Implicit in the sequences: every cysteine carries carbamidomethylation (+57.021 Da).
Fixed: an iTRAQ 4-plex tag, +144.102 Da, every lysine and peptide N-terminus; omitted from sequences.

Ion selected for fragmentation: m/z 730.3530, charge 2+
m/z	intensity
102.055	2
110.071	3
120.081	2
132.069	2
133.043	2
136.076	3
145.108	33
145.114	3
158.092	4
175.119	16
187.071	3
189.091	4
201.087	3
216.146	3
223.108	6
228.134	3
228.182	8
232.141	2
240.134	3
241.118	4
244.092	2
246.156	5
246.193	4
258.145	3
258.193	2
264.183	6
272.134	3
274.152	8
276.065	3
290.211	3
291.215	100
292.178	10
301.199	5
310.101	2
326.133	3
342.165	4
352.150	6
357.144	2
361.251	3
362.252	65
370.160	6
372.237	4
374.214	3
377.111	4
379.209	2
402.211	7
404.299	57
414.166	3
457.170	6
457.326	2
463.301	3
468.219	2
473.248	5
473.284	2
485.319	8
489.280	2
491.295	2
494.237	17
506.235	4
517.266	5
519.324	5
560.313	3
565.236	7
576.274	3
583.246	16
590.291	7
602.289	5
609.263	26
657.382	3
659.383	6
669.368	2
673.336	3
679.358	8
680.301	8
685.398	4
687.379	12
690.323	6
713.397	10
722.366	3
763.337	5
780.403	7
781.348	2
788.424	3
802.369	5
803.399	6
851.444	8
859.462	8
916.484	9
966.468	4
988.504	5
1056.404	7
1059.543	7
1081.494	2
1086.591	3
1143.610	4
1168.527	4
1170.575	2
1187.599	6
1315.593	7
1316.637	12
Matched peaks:
imm F: 120.081
imm C(cam): 133.043
tag ion: 145.108
a1: 264.183
y1: 291.215
b1: 292.178
internal TCD: 377.111
b2: 379.209
y2: 404.299
b3: 494.237
y3: 519.324
b4: 609.263
y4: 679.358
b5: 680.301
b6-18: 763.337
y5: 780.403
b6: 781.348
y6: 851.444
y7: 966.468
b8: 1056.404
y8: 1081.494
y9: 1168.527
Putative IDs:
1. FSN(+0.98)DATCDIK - 0.99
Formula: C56[13C]6H98N14[15N]2O22S
Monoisotopic mass: 1458.6904 Da
Mass error: +0.7 ppm
Matched intensity: 43%
Bonds covered: 9 of 9
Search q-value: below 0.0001
Measured neutral mass: 1458.691 Da

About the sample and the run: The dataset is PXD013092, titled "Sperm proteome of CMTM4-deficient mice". The sample derives from Mus musculus. The sample: material: sperm; itraq mix: Cmtm4 knockout and wild type. Peptides were produced with trypsin as the protease. Acquisition instrument: Q Exactive.